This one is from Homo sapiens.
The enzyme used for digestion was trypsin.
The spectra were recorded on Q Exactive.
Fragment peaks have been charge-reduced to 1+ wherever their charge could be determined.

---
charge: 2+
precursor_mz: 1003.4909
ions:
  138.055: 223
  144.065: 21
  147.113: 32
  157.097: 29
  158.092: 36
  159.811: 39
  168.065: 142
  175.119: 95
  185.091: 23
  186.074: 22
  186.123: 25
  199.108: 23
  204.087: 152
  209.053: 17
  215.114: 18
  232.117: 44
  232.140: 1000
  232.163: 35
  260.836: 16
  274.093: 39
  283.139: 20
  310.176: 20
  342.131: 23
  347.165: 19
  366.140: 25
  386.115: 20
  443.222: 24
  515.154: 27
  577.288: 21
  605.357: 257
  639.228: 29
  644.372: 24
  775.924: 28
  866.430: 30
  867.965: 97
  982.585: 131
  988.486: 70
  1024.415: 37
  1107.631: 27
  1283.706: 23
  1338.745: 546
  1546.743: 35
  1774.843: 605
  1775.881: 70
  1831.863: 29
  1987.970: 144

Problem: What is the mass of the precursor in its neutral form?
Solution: It is 2004.967 Da, since (m/z − 1.00728) × 2 gives that value.

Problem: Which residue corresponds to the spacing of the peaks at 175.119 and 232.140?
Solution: A residue mass of 57.021, that of glycine (G), matches the observed gap of 57.021.

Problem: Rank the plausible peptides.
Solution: C[+57.0215]Q[-17.0265]PSPDEARPLQALLDGR, probable, 90%

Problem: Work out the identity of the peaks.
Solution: internal PS-CO at 157.097, y1-NH3+ at 158.092, y1+ at 175.119, internal PS at 185.091, y2-NH3+ at 215.114, y2+ at 232.140, internal PDE at 342.131, y3+ at 347.165, y4-NH3+ at 443.222, y11++ at 605.357, y6+ at 644.372, y14++ at 775.924, y16++ at 867.965, b9+ at 1024.415, y12+ at 1338.745, b14+ at 1546.743, b16+ at 1774.843, b17+ at 1831.863

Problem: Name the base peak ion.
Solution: m/z 232.140 is y2+: the last 2 residues (GR), charge 1+.